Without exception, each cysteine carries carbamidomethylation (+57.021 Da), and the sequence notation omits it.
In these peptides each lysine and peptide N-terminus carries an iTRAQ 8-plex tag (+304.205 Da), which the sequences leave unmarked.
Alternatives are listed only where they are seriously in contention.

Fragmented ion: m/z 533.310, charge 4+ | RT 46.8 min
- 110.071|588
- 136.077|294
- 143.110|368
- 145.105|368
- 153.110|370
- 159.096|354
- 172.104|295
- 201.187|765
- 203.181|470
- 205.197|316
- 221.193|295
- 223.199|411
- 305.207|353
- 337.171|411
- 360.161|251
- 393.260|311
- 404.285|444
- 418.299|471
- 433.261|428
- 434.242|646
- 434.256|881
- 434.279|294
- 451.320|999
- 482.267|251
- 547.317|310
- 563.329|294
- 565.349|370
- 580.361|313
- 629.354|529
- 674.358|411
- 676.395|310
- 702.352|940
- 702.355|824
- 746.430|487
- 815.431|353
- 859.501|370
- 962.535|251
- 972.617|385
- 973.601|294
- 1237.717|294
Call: ELQALLHQAIEEK
Confidence in the match: 99%
Mods: only the fixed ones | Monoisotopic mass: 2129.2306 Da | Bond coverage: 6 of 12 | Source protein: mitogen-activated protein kinase kinase kinase (MAP3K5, A0ABI7WVH5) | Organism: Felis catus | Measured neutral mass: 2129.211 Da | Order taken from the database: L2-A4, H7-Q8, A9-E11
Peak annotations: 451.320: y(1) | 580.361: y(2) | 434.256: b(1) | 746.430: b(4) | 972.617: b(6) | 1237.717: b(8) | 563.329: y(2)-NH3 | 110.071: imm H

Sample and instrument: Organism of origin: Felis catus. Sample details: time: 7 days post-infection. Cleaved with trypsin. Data acquired on TripleTOF 5600.